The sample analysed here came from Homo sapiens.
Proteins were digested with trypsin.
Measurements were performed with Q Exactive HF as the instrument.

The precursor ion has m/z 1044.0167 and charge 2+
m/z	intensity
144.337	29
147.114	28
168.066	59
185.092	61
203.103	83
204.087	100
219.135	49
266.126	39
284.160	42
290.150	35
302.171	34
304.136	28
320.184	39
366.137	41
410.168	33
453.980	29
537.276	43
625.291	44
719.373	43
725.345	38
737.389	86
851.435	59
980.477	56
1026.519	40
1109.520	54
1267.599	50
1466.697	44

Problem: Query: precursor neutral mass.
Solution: In daltons, 2086.019, from (m/z − 1.00728) × 2.

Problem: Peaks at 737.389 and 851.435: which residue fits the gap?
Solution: A difference of 114.046 is observed; it matches asparagine (N), residue mass 114.043.

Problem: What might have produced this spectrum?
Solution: HQGTITVNEEGTQATTVTTV
Confidence in the match: 0.99
Alternative assignments: none close

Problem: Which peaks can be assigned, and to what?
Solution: int. TT-18 185.092, int. TT 203.103, y2 219.135, b2 266.126, y3-18 302.171, y3 320.184, b5 537.276, b12-18^2+ 625.291, b7-18 719.373, b14-17^2+ 725.345, b7 737.389, b8 851.435, b9 980.477, b10 1109.520, b12 1267.599, b14 1466.697

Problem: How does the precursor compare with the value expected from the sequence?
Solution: Computed m/z 1044.0162, giving +0.5 ppm error.